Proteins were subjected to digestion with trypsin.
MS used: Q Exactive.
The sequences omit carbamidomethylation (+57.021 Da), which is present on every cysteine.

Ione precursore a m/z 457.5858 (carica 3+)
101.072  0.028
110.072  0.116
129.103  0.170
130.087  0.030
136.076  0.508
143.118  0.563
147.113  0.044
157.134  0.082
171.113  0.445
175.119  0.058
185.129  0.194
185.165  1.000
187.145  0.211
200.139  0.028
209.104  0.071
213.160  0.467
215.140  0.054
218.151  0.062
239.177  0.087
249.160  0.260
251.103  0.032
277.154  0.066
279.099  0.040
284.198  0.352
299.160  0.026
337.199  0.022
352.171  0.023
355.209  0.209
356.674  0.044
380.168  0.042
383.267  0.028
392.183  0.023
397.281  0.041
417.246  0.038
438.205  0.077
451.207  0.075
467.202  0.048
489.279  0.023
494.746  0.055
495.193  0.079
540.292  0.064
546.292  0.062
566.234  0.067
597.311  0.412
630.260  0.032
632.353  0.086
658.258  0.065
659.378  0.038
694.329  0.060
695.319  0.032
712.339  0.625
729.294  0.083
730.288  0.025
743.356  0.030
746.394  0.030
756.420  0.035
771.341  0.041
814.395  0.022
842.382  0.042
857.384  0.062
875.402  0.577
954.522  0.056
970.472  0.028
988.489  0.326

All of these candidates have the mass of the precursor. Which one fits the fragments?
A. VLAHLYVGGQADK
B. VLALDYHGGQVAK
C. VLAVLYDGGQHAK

Best fit: C

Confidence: 0.99
Interpreted peaks: imm Q 101.072, imm H 110.072, y1-H2O+ 129.103, y1-NH3+ 130.087, imm Y 136.076, int(AV-CO) 143.118, y1+ 147.113, int(LA-CO) 157.134, int(AV) 171.113, int(LA) 185.129, a2+ 185.165, y2-H2O+ 200.139, int(HA) 209.104, b2+ 213.160, y2+ 218.151, int(LY-CO) 249.160, int(YD-CO) 251.103, int(LY) 277.154, int(YD) 279.099, b3+ 284.198, y6++ 299.160, y3-H2O+ 337.199, y3+ 355.209, y7++ 356.674, int(GGQH) 380.168, b4+ 383.267, int(LYD) 392.183, int(LAVL) 397.281, y8++ 438.205, y9++ 494.746, y5+ 540.292, y6+ 597.311, y7-H2O+ 694.329, y7-NH3+ 695.319, y7+ 712.339, y8+ 875.402, y9-H2O+ 970.472, y9+ 988.489